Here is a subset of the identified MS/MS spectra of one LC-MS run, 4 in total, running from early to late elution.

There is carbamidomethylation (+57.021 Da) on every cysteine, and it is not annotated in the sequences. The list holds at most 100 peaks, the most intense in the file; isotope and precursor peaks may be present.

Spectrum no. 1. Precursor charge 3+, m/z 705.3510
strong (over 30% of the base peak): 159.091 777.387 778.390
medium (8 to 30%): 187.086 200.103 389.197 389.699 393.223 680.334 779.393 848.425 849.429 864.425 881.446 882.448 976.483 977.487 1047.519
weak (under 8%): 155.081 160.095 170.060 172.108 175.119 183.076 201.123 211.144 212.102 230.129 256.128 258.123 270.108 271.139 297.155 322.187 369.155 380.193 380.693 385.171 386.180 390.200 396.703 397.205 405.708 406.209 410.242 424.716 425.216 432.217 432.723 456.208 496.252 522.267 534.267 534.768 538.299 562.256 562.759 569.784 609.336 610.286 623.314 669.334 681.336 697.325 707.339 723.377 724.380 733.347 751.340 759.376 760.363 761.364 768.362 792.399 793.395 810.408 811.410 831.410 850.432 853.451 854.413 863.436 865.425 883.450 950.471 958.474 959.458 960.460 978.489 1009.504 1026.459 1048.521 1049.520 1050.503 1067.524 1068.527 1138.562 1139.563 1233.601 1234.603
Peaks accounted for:
y1 +R	175.119
y2 +F	322.187
y3 +A	393.223
y4 +E	522.267
y5 +T	623.314
y6 +G	680.334
y7 +P	777.387
y7^2	389.197
y8 +A	848.425
y8^2	424.716
y9 +Q	976.483
y10 +A	1047.519
y11 +W	1233.601
b2 +LP	211.144
b4 +AQ	410.242
b5 +Q	538.299
b6 +A	609.336
b7 +N	723.377
b8 +S	810.408
b9 +A	881.446
b10 +W	1067.524
b11 +A	1138.562
y7-H2O	759.376
y7-NH3	760.363
y7-H2O^2	380.193
y9-H2O	958.474
y9-NH3	959.458
b8-H2O	792.399
b9-H2O	863.436
b9-NH3	864.425
b10-NH3	1050.503
a9	853.451
int PG	155.081
int AQ-CO	172.108
int AQ	200.103
int AW-CO	230.129
int PGT	256.128
int AW	258.123
int AQA	271.139
int PAQ	297.155
int PGTE	385.171
int WAQ	386.180
int PAQQ	425.216
int PGTEA	456.208
int PAQQA	496.252
Imm-W	159.091
Imm-W 13C	160.095
y7-H2O^2 13C	380.693
y7^2 13C	389.699
y7^2 13C2	390.200
y6 13C	681.336
b7 13C	724.380
y7-NH3 13C	761.364
y7 13C	778.390
y7 13C2	779.393
b8 13C	811.410
y8 13C	849.429
y8 13C2	850.432
b9-NH3 13C	865.425
b9 13C	882.448
b9 13C2	883.450
y9-NH3 13C	960.460
y9 13C	977.487
y9 13C2	978.489
y10 13C	1048.521
y10 13C2	1049.520
b10 13C	1068.527
b11 13C	1139.563
y11 13C	1234.603
Call: LPAQQANSAWAQAPGTEAFR
Probability: 0.98
Close rivals: none close
Modified residues: none
Mass error: -1.4 ppm
Cleavages seen: 17 of 19
Organism: Ruegeria pomeroyi

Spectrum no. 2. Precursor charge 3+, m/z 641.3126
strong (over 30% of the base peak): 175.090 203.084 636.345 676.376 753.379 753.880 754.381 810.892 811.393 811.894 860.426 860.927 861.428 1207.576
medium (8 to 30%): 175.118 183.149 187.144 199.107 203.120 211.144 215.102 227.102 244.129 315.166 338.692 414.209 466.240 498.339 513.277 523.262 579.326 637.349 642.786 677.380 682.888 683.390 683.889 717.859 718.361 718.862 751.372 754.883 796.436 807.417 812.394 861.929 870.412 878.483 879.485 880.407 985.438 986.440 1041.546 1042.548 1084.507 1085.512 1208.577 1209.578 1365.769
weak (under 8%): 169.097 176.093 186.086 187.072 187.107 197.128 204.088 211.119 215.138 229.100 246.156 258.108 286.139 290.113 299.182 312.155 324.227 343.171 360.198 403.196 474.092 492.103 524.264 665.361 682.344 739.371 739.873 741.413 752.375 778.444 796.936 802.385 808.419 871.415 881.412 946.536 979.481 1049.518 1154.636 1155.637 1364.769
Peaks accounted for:
y1 +R	175.118
y2 +A	246.156
y3 +N	360.198
y4 +Y	523.262
y5 +I	636.345
y6 +D	751.372
y7 +E	880.407
y8 +V	979.481
y10 +PM	1207.576
y11^2 +R	682.344
y12^2 +A	717.859
y13^2 +A	753.379
y14^2 +D	810.892
y15^2 +V	860.426
b2 +AM	203.084
y3-NH3	343.171
y14-NH3^2	802.385
a2	175.090
int NA	186.086
int DA	187.072
int VD-CO	187.107
int VD	215.102
int PM	229.100
int DAA	258.108
int VDA	286.139
int AAR	299.182
int DAAR	414.209
a2 13C	176.093
b2 13C	204.088
y4 13C	524.264
y5 13C	637.349
y12^2 13C	718.361
y12^2 13C2	718.862
y6 13C	752.375
y13^2 13C	753.880
y13^2 13C2	754.381
y13^2 13C3	754.883
y14^2 13C	811.393
y14^2 13C2	811.894
y14^2 13C3	812.394
y15^2 13C	860.927
y15^2 13C2	861.428
y15^2 13C3	861.929
y7 13C	881.412
y10 13C	1208.577
y10 13C2	1209.578
Call: AMVDAARPMVEDIYNAR
Probability: 0.99
Close rivals: none close
Modified residues: none
Mass error: -1.4 ppm
Cleavages seen: 14 of 16
Organism: Ruegeria pomeroyi

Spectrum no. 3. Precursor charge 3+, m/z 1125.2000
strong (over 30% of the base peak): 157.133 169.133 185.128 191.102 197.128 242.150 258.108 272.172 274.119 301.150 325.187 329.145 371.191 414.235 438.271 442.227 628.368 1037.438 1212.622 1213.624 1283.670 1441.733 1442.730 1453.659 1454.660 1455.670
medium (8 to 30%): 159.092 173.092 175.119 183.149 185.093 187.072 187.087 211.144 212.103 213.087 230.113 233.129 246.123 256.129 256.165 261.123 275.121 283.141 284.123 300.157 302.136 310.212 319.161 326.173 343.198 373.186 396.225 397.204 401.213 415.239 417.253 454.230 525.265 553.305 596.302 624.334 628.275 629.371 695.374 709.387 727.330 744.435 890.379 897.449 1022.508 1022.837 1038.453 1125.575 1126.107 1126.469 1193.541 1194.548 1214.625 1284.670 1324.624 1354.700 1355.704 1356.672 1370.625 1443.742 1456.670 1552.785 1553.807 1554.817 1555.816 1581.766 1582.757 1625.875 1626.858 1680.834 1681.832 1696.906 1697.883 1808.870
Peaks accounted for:
y1 +R	175.119
y2 +P	272.172
y3 +E	401.213
y8	890.379
y11 +GVF	1193.541
y13 +PY	1453.659
y13^2	727.330
b2 +SW	274.119
b3 +V	373.186
a2	246.123
int ASA-H2O	212.103
int ASA	230.113
int PLN	325.187
Imm-W	159.092
b2 13C	275.121
y11 13C	1194.548
y13 13C	1454.660
y13 13C2	1455.670
y13 13C3	1456.670
Call: SWVASANSANHPFPLNNLPYGVFSTGEDEPR
Probability: 0.90
Close rivals: none close
Modified residues: none
Mass error: -0.5 ppm
Cleavages seen: 8 of 30
Organism: Ruegeria pomeroyi

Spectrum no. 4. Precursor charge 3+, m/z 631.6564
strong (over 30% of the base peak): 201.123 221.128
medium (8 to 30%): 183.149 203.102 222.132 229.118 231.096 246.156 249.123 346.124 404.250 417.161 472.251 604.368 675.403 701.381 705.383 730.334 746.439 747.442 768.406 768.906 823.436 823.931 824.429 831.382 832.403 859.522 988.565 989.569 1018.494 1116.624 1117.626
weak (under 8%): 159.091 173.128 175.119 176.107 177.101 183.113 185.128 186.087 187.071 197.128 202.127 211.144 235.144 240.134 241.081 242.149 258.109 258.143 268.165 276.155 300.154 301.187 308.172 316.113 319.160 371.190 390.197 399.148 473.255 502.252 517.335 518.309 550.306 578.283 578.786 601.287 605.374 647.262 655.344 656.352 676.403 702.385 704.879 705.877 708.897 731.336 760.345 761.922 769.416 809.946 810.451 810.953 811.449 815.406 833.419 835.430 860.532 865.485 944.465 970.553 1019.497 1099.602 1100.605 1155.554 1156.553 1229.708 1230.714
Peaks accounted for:
y3 +GDK	319.160
y4 +A	390.197
y7 +PTL	701.381
y9 +WM	1018.494
y10 +H	1155.554
y10^2	578.283
y14^2	768.406
b2 +DL	229.118
a2	201.123
int LAG	242.149
int PLG	268.165
int GLH	308.172
int PLGLH	518.309
Imm-W	159.091
a2 13C	202.127
y10^2 13C	578.786
y7 13C	702.385
y14^2 13C	768.906
y9 13C	1019.497
y10 13C	1156.553
Call: DLEPLGLHWMPTLAGDK
Probability: 0.99
Close rivals: none close
Modified residues: none
Mass error: -1.5 ppm
Cleavages seen: 7 of 16
Organism: Ruegeria pomeroyi

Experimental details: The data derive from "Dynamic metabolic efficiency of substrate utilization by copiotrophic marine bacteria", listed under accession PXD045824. Species listed for the study: Alteromonas macleodii and Ruegeria pomeroyi DSS-3. Sample conditions: strain: DSS-3; material: cells; medium: acetate. Enzymatic digestion was performed using trypsin. Recorded on Orbitrap Fusion.